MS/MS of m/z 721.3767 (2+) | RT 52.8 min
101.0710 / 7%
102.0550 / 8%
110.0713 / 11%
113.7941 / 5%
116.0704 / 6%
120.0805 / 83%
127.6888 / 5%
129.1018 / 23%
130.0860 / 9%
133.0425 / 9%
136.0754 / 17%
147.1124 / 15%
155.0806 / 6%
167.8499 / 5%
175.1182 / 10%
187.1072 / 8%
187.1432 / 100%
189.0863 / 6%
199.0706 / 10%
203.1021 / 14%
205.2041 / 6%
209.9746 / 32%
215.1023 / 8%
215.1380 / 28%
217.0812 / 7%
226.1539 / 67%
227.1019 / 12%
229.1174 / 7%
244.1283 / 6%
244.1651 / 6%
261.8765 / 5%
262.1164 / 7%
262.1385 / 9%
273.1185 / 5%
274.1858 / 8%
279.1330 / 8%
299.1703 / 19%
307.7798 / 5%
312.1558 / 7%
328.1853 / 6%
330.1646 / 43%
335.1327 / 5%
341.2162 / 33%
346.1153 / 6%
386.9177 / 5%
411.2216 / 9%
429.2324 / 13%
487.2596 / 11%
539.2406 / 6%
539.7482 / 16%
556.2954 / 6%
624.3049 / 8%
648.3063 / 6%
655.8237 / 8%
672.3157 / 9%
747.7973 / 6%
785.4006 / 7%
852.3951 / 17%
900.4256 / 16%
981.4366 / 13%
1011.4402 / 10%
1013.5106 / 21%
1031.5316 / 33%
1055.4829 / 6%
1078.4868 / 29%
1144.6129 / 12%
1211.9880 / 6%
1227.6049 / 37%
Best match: TIDVIDIESDPKP (confidence 0.99)
Modifications: none | Intensity explained: 41% | Bond coverage: 9 of 12 | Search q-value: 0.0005 | Neutral mass: 1440.739 Da | Termini: one end was not made by the enzyme | Order taken from the database: T1-I2, E8-D10
Assignments:
- a2, 187.1432
- y2-18, 226.1539
- b3, 330.1646
- y11, 1227.6049
- y3, 341.2162
- b2, 215.1380
- y9, 1013.5106
- y8, 900.4256
- b4, 429.2324
- b4-18, 411.2216
- y6, 672.3157
- immonium E, 102.0550
- y7, 785.4006
- b3-18, 312.1558
- int IDV, 328.1853
- y2, 244.1651
- y1, 116.0704

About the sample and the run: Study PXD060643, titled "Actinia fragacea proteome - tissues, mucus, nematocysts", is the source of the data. Organism of origin: Actinia fragacea. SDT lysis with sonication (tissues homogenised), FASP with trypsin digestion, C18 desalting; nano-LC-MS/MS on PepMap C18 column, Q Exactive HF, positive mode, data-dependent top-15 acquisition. The protease here was trypsin. Run on Q Exactive HF.